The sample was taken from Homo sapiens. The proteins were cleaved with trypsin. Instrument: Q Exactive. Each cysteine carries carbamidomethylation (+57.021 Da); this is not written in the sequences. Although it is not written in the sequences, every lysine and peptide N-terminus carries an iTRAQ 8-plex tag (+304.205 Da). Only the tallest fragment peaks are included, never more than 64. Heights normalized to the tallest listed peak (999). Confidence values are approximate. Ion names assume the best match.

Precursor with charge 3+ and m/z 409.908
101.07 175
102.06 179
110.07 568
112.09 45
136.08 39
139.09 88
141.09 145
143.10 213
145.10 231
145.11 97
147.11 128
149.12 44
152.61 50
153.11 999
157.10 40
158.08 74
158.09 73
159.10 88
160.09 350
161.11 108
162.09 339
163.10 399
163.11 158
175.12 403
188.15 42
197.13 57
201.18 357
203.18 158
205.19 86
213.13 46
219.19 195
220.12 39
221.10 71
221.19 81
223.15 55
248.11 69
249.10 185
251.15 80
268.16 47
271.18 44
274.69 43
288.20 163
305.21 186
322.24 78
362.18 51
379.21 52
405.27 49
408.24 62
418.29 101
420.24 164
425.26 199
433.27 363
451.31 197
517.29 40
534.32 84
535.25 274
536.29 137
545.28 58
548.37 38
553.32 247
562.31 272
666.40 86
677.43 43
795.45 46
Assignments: 175.12 [y1 +R], 288.20 [y2 +L], 425.26 [y3 +H], 213.13 [y3 2+], 553.32 [y4 +Q], 666.40 [y5 +I], 795.45 [y6 +E], 433.27 [b1 +Q], 158.09 [y1-NH3], 271.18 [y2-NH3], 408.24 [y3-NH3], 536.29 [y4-NH3], 545.28 [b2-NH3], 405.27 [a1], 534.32 [a2], 379.21 [int IQH], 101.07 [immonium Q], 102.06 [immonium E], 110.07 [immonium H], 112.09 [immonium R-NH3]
Proposed sequence: QEIQHLR
Estimated confidence: almost certain, 98%
Also possible: none close
Modified residues: only the fixed ones
Molecular formula: C46[13C]7H90N17[15N]O15
Measured neutral mass: 1226.702 Da